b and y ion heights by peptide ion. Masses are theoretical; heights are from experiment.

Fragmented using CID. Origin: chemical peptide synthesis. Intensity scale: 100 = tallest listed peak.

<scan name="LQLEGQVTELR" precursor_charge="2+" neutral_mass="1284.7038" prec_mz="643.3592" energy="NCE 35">
<MZ>1044.568 802.442 931.484 242.150 518.293 617.362 355.234 484.277 522.788 417.246 768.425 288.203 586.817 745.420 998.515 869.473 1111.599 669.357 541.298 466.246 373.214 1172.627 309.184</MZ>
<i>100 51 46 34 26 18 13 13 11 11 11 9 8 7 6 5 4 4 2 2 1 1 1</i>
<label>"y(9)" "y(7)" "y(8)" "b(2)" "y(4)" "y(5)" "b(3)" "b(4)" "y(9)^2+" "y(3)" "b(7)" "y(2)" "y(10)^2+" "y(6)" "b(9)" "b(8)" "b(10)" "b(6)" "b(5)" "y(8)^2+" "y(6)^2+" "y(10)" "y(5)^2+"</label>
</scan>

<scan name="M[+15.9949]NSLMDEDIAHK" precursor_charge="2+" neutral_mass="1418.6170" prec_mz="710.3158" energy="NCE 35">
<MZ>958.430 827.389 1071.514 1158.546 468.293 262.086 583.320 349.118 952.339 355.209 462.202 579.777 593.242 1273.519 636.798 637.263 284.172 1136.460 536.261 1272.589 1065.423 479.719 837.312 414.198 712.362</MZ>
<i>100 67 53 37 26 22 18 17 16 14 14 13 13 13 12 12 10 7 7 7 7 4 4 1 1</i>
<label>"y(8)" "y(7)" "y(9)" "y(10)" "y(4)" "b(2)" "y(5)" "b(3)" "b(8)" "y(3)" "b(4)" "y(10)^2+" "b(5)" "b(11)" "y(11)^2+" "b(11)^2+" "y(2)" "b(10)" "y(9)^2+" "y(11)" "b(9)" "y(8)^2+" "b(7)" "y(7)^2+" "y(6)"</label>
</scan>

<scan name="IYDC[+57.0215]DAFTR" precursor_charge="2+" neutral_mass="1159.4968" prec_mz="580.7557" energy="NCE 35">
<MZ>884.357 885.345 277.155 769.330 524.214 1047.420 392.182 494.272 423.235 609.299 276.167 667.239 738.276 552.212 442.682 175.119 986.392 385.169 305.153</MZ>
<i>100 40 17 16 15 9 8 8 7 7 6 4 3 3 2 1 1 1 1</i>
<label>"y(7)" "b(7)" "b(2)" "y(6)" "y(8)^2+" "y(8)" "b(3)" "y(4)" "y(3)" "y(5)" "y(2)" "b(5)" "b(6)" "b(4)" "y(7)^2+" "y(1)" "b(8)" "y(6)^2+" "y(5)^2+"</label>
</scan>

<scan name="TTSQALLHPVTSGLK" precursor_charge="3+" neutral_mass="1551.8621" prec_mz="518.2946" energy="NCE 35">
<MZ>675.891 568.345 632.375 203.103 532.827 418.193 419.743 701.419 726.414 489.230 476.285 351.213 602.314 505.298 647.344 852.457 475.259 838.478 426.732 575.317 604.366 404.250 715.398 159.113 951.562 290.135 618.833 202.629 317.218 147.113 253.153 1293.680</MZ>
<i>100 24 10 8 7 7 6 5 5 5 4 4 2 2 1 1 1 1 1 1 1 1 1 1 1 1 1 1 1 1 1 1</i>
<label>"y(13)^2+" "y(11)^2+" "y(12)^2+" "b(2)" "y(10)^2+" "b(4)" "y(8)^2+" "y(7)" "y(14)^2+" "b(5)" "y(9)^2+" "y(7)^2+" "b(6)" "y(5)" "b(13)^2+" "b(8)" "b(9)^2+" "y(8)" "b(8)^2+" "b(11)^2+" "y(6)" "y(4)" "b(7)" "y(3)^2+" "y(9)" "b(3)" "b(12)^2+" "y(4)^2+" "y(3)" "y(1)" "y(5)^2+" "b(13)"</label>
</scan>

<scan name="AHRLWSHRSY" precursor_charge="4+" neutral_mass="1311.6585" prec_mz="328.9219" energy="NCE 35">
<MZ>414.548 368.861 377.869 348.858 251.138 425.214 209.103 269.113 296.824 281.640 376.204 418.196 183.106 182.081 474.738 332.688 239.648 562.273 279.133 316.828 365.204 649.305 552.789 478.288 222.127 444.733 217.107 522.784 664.368 213.111 188.096 160.101</MZ>
<i>100 26 22 8 7 6 5 4 4 4 3 3 3 2 2 2 2 2 1 1 1 1 1 1 1 1 1 1 1 1 1 1</i>
<label>"y(9)^3+" "y(8)^3+" "b(9)^3+" "b(8)^3+" "b(6)^3+" "y(3)" "b(2)" "y(2)" "b(7)^3+" "y(4)^2+" "b(6)^2+" "y(6)^2+" "b(3)^2+" "y(1)" "y(7)^2+" "b(5)^2+" "b(4)^2+" "y(4)" "y(6)^3+" "y(7)^3+" "b(3)" "y(5)" "y(8)^2+" "b(4)" "b(5)^3+" "b(7)^2+" "y(5)^3+" "b(8)^2+" "b(5)" "y(3)^2+" "y(4)^3+" "b(4)^3+"</label>
</scan>

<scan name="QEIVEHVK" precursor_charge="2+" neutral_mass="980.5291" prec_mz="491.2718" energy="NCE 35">
<MZ>724.435 611.351 512.283 258.108 383.240 371.193 362.721 835.431 246.181 470.261 418.219 736.362 427.243 599.304 147.113 853.478 306.179</MZ>
<i>100 81 73 35 30 23 20 19 13 10 10 10 7 7 6 3 2</i>
<label>"y(6)" "y(5)" "y(4)" "b(2)" "y(3)" "b(3)" "y(6)^2+" "b(7)" "y(2)" "b(4)" "b(7)^2+" "b(6)" "y(7)^2+" "b(5)" "y(1)" "y(7)" "y(5)^2+"</label>
</scan>

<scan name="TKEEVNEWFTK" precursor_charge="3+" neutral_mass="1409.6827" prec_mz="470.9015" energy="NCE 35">
<MZ>462.235 581.308 395.229 710.351 412.701 582.272 415.698 587.304 488.235 824.394 591.277 351.177 508.738 294.155 632.796 230.150 248.160 147.113 655.325 291.158 359.193 701.346 830.389 198.118 923.462 180.100</MZ>
<i>100 65 57 57 50 36 35 32 28 22 21 19 15 14 13 13 13 10 9 8 7 6 6 2 1 1</i>
<label>"y(7)^2+" "y(4)" "y(3)" "y(5)" "y(6)^2+" "b(9)^2+" "b(7)^2+" "b(5)" "b(4)" "y(6)" "y(9)^2+" "b(6)^2+" "b(8)^2+" "b(5)^2+" "b(10)^2+" "b(2)" "y(2)" "y(1)" "y(10)^2+" "y(4)^2+" "b(3)" "b(6)" "b(7)" "y(3)^2+" "y(7)" "b(3)^2+"</label>
</scan>